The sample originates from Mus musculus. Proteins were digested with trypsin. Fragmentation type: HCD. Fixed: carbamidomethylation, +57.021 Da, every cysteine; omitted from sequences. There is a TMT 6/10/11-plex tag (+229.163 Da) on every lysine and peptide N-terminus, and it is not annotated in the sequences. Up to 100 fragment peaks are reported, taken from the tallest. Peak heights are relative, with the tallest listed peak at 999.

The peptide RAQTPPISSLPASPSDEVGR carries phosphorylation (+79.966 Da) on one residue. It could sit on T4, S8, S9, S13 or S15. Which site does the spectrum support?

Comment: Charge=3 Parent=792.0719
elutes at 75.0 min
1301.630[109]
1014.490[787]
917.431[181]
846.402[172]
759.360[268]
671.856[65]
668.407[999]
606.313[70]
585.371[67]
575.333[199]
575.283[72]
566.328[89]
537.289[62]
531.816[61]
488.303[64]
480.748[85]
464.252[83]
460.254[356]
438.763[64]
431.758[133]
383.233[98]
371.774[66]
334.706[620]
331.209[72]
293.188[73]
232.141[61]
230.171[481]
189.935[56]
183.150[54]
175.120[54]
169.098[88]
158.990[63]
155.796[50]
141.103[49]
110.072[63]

The signal assigned to b6(2+) at 480.748, b7(2+) at 537.289 and y13 at 1301.630 is compatible with T4 and not with S8. Putting the modification on T4 matches b6(2+) at 480.748, b7(2+) at 537.289 and y13 at 1301.630; putting it on S9 does not. Putting the modification on T4 matches y8 at 846.402, y9 at 917.431 and y10 at 1014.490; putting it on S13 does not. The modification sits at T4, so the peptide is RAQT(+79.97)PPISSLPASPSDEVGR.

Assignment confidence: 99%
Peak identities: [(141.103, "PA-CO internal"), (169.098, "PA internal"), (175.120, "y1"), (230.171, "tag ion"), (232.141, "y2"), (293.188, "b3(2+)"), (331.209, "y3"), (334.706, "b4-H3PO4(2+)"), (383.233, "b5-H3PO4(2+)"), (431.758, "b6-H3PO4(2+)"), (460.254, "y4"), (480.748, "b6(2+)"), (488.303, "b7-H3PO4(2+)"), (531.816, "b8-H3PO4(2+)"), (537.289, "b7(2+)"), (575.283, "y5"), (575.333, "b9-H3PO4(2+)"), (585.371, "b3"), (668.407, "b4-H3PO4"), (671.856, "b10-H2O(2+)"), (759.360, "y7"), (846.402, "y8"), (917.431, "y9"), (1014.490, "y10"), (1301.630, "y13")]